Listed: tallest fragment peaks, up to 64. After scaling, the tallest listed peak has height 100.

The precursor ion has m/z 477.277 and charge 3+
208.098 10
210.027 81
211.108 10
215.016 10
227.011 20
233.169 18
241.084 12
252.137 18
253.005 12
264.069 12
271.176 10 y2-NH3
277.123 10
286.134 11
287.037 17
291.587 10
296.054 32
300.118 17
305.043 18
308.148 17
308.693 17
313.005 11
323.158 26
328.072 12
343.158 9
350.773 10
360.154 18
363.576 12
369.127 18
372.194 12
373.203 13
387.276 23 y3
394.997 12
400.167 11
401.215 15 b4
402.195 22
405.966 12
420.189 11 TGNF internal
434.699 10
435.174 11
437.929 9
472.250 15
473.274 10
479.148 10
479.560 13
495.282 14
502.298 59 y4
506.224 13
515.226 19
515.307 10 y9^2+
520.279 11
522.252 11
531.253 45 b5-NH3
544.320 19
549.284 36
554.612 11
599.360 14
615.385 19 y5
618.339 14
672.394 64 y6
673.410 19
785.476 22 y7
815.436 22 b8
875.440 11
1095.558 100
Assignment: KTGNFPLGIDVLR [99%]
PTMs: none | Explained intensity: 25% | Backbone bonds with an ion: 6 of 12 | Protein match: ATPase expression protein 2, mitochondrial (AEP2, P22136) | Residues: 463-475 | Protein's organism: Saccharomyces cerevisiae | Precursor neutral mass: 1428.809 Da

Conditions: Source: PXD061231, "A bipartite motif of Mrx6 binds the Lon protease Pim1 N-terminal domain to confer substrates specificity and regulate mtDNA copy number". organism=Saccharomyces cerevisiae. Conditions of this sample: material: mitochondria. Peptides were produced with trypsin as the protease. MS/MS acquired on impact II. Peaks come from MaxQuant's processed lists, in which most multiply charged fragments are given as 1+.